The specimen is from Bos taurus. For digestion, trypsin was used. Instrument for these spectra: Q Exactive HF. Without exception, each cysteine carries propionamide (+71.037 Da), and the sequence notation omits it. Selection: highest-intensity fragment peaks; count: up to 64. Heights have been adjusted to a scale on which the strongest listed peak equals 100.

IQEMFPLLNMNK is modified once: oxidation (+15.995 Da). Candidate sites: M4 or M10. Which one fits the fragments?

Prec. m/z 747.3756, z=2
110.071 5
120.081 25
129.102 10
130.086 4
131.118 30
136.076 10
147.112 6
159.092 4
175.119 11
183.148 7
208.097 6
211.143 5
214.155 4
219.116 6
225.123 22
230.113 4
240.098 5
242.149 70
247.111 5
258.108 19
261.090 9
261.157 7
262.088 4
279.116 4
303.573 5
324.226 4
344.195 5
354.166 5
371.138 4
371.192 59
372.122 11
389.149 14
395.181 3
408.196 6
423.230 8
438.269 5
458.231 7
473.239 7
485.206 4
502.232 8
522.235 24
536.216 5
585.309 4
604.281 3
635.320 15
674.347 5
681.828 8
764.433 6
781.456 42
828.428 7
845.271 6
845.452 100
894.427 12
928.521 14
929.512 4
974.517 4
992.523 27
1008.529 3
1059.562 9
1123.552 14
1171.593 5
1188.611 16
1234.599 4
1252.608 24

The assignment to M10 agrees with y4 at 522.235, y7 at 845.452 and y8 at 992.523, while the assignment to M4 does not. Localized to M10: IQEMFPLLNM[+15.9949]NK.

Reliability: near certain, 99%
Fragment ions:
* 120.081 = imm F
* 129.102 = y1-H2O
* 130.086 = y1-NH3
* 147.112 = y1
* 183.148 = PL-CO internal
* 211.143 = PL internal
* 214.155 = a2
* 225.123 = b2-NH3
* 230.113 = QE-CO internal
* 240.098 = QE-H2O internal
* 242.149 = b2
* 258.108 = QE internal
* 261.090 = EM internal
* 261.157 = y2
* 262.088 = NM[+15.9949] internal
* 279.116 = MF internal
* 324.226 = PLL internal
* 344.195 = y3-CH4SO
* 354.166 = b3-NH3
* 371.138 = QEM-H2O internal
* 371.192 = b3
* 389.149 = QEM internal
* 408.196 = y3
* 423.230 = y7 2+
* 438.269 = PLLN internal
* 458.231 = y4-CH4SO
* 485.206 = b4-NH3
* 502.232 = b4
* 522.235 = y4
* 536.216 = QEMF internal
* 585.309 = PLLNM[+15.9949] internal
* 635.320 = y5
* 681.828 = y11-H2O 2+
* 781.456 = y7-CH4SO
* 828.428 = y7-NH3
* 845.452 = y7
* 928.521 = y8-CH4SO
* 992.523 = y8
* 1059.562 = y9-CH4SO
* 1123.552 = y9
* 1188.611 = y10-CH4SO
* 1234.599 = y10-H2O
* 1252.608 = y10